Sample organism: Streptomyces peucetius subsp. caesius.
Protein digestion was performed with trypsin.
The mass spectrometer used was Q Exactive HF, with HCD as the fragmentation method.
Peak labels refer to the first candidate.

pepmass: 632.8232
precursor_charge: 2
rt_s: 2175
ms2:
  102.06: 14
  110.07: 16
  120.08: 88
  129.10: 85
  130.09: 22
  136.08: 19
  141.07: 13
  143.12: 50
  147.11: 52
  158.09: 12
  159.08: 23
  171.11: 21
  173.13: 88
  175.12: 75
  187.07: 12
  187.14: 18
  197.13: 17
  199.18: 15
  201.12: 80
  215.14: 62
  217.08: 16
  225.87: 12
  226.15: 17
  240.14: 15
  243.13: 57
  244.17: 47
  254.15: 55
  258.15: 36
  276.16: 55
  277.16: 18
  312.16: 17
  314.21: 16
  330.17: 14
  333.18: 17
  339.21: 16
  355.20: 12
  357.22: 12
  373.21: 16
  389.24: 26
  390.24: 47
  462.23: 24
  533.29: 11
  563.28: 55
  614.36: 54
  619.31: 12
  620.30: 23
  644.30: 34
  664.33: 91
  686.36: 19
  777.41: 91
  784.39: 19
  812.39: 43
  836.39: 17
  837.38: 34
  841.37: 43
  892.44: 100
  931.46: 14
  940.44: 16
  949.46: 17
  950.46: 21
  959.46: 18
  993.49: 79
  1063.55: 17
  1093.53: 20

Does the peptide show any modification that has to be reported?
No modifications to list.

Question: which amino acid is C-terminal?
Arginine (R).

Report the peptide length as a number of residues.
Peptide length = 12 residues.

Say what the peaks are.
y1 +R 175.12
y4 +TAD 462.23
y5 +T 563.28
y6 +T 664.33
y7 +L 777.41
y8 +D 892.44
y9 +T 993.49
b2 +AS 159.08
b4 +LT 373.21
y1-NH3 158.09
b2-H2O 141.07
b3-H2O 254.15
b4-H2O 355.20
a3 244.17
int. LTD-H2O 312.16
int. LTD 330.17

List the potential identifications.
ASLTDLTTTADR - 99%

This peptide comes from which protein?
MoxR family ATPase (OGH68_09145, A0ABY6I7C0), residues 8 to 19.